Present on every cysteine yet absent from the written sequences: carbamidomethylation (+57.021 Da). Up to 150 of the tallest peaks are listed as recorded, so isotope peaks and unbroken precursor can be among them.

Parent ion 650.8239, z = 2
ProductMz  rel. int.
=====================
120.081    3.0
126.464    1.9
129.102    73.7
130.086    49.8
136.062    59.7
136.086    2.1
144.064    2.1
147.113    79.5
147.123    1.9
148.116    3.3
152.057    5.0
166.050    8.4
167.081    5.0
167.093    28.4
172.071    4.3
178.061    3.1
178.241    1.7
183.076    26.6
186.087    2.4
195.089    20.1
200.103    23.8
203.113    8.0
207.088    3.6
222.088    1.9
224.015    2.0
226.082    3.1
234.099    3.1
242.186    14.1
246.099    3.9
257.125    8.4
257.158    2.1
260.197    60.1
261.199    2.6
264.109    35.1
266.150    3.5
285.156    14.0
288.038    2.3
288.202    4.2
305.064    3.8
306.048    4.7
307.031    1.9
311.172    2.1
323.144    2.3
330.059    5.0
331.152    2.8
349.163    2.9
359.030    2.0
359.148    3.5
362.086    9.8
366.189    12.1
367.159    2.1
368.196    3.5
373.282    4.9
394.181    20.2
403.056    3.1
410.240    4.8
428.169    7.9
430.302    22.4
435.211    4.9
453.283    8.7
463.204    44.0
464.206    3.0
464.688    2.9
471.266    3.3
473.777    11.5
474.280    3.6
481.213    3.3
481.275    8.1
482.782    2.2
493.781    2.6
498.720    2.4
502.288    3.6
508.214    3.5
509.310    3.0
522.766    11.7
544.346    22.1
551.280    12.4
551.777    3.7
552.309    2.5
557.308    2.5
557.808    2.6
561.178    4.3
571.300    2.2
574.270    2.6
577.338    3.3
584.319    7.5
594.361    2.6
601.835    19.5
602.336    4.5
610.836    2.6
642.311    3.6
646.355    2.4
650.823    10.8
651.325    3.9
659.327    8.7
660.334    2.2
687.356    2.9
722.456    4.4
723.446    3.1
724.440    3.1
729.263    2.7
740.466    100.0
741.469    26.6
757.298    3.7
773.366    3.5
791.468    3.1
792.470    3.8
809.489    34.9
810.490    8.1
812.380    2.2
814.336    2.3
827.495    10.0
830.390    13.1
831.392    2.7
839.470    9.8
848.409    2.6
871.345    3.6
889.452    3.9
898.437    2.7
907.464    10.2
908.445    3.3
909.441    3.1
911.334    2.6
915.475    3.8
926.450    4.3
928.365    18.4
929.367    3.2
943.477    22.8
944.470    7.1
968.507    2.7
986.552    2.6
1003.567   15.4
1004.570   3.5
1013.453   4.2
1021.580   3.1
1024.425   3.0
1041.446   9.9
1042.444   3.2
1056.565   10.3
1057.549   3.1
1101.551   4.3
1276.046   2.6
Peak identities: 129.102 y1-H2O+; 130.086 y1-NH3+; 147.113 y1+; 148.116 y1+ M+1; 167.093 int(GH-CO); 172.071 int(NG); 183.076 b2-NH3+; 186.087 int(QG); 195.089 int(GH); 200.103 b2+; 242.186 y2-H2O+; 257.125 b3+; 260.197 y2+; 261.199 y2+ M+1; 285.156 int(NGL); 305.064 int(HS[+79.9663]); 311.172 int(PVN); 323.144 int(QGH); 362.086 int(GHS[+79.9663]); 366.189 a4+; 368.196 int(PVNG); 373.282 y3+; 394.181 b4+; 430.302 y4+; 463.204 b5-H3PO4+; 464.206 b5-H3PO4+ M+1; 464.688 b9++; 473.777 y9-H3PO4++; 474.280 y9-H3PO4++ M+1; 481.275 int(PVNGL); 502.288 y10-H3PO4++; 522.766 y9++; 544.346 y5+; 551.280 y10++; 561.178 b5+; 594.361 int(PVNGLL); 601.835 parent-H3PO4++; 602.336 parent-H3PO4++ M+1; 642.311 parent-NH3++; 650.823 parent++; 651.325 parent++ M+1; 659.327 b7-H3PO4+; 660.334 b7-H3PO4+ M+1; 723.446 y7-NH3+; 740.466 y7+; 741.469 y7+ M+1; 757.298 b7+; 773.366 b8-H3PO4+; 809.489 y8-H3PO4+; 810.490 y8-H3PO4+ M+1; 830.390 b9-H3PO4+; 831.392 b9-H3PO4+ M+1; 871.345 b8+; 889.452 y8-H2O+; 907.464 y8+; 911.334 b9-NH3+; 928.365 b9+; 929.367 b9+ M+1; 943.477 b10-H3PO4+; 1003.567 y10-H3PO4+; 1004.570 y10-H3PO4+ M+1; 1013.453 a10+; 1024.425 b10-NH3+; 1041.446 b10+; 1042.444 b10+ M+1; 1056.565 b11-H3PO4+; 1101.551 y10+
What it could be: {"AQGHS[+79.9663]PVNGLLK": "99%"}
Mods: phosphorylation on S5 | Formula: C53H90N17O19P | Monoisotopic mass: 1299.6337 Da | Explained intensity: 73% | Cleavages seen: 9 of 11 | From protein: Cyclin-L2 (Ccnl2, Q9JJA7) | Position in protein: 362-373 | Organism: Mus musculus | Stretches of unproven order: A1-Q2, P6-V7

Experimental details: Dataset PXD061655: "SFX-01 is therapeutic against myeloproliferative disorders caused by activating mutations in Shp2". The sample was sourced from Mus musculus. The sample: material: CD11b+ myeloid bone marrow cells; genotype: Ptpn11 D61G heterozygous; time: 2 h; medium: serum-free medium; extract: TiO2-enriched phosphopeptides. Protease: trypsin. MS instrument: Q Exactive.